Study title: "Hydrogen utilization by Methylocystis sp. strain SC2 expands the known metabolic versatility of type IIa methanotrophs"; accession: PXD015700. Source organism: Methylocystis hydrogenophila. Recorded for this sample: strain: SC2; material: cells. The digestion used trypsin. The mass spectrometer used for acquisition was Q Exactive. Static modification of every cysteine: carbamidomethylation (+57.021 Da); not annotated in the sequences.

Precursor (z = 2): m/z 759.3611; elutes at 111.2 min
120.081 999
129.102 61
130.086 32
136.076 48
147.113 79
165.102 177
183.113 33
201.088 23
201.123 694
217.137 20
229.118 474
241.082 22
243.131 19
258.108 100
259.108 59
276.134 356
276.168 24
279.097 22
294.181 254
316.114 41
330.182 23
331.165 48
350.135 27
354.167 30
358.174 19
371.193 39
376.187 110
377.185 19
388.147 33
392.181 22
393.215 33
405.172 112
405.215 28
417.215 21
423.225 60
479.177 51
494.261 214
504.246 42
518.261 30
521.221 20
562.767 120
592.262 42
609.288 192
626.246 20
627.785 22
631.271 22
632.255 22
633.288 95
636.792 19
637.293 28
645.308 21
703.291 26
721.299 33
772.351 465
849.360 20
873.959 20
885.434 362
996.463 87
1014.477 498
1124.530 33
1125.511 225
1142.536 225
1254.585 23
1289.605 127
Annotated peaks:
| m/z | ion |
|---|---|
| 147.113 | y1 |
| 294.181 | y2 |
| 423.225 | y3 |
| 494.261 | y4 |
| 609.288 | y5 |
| 772.351 | y6 |
| 885.434 | y7 |
| 1014.477 | y8 |
| 1142.536 | y9 |
| 1289.605 | y10 |
| 645.308 | y10^2+ |
| 229.118 | b2 |
| 376.187 | b3 |
| 504.246 | b4 |
| 633.288 | b5 |
| 129.102 | y1-H2O |
| 130.086 | y1-NH3 |
| 405.215 | y3-H2O |
| 592.262 | y5-NH3 |
| 996.463 | y8-H2O |
| 1124.530 | y9-H2O |
| 1125.511 | y9-NH3 |
| 562.767 | y9-H2O^2+ |
| 636.792 | y10-NH3^2+ |
| 358.174 | b3-H2O |
| 201.123 | a2 |
| 201.088 | internal-AE |
| 258.108 | internal-QE |
| 276.134 | internal-FQ |
| 279.097 | internal-YD |
| 316.114 | internal-DAE |
| 350.135 | internal-YDA |
| 371.193 | internal-QEI |
| 392.181 | internal-IYD |
| 479.177 | internal-YDAE |
| 518.261 | internal-LFQE |
| 521.221 | internal-EIYD |
| 120.081 | immonium F |
| 136.076 | immonium Y |
| 637.293 | y10-NH3^2+ 13C |
Assignment: DLFQEIYDAEFK (high)
Mods: none
Molecular formula: C71H100N14O23
Mass error: -0.6 ppm
Intensity explained: 88%
Backbone bonds with an ion: 10 of 11
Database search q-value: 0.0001
Residues whose order the peaks leave open: D1-L2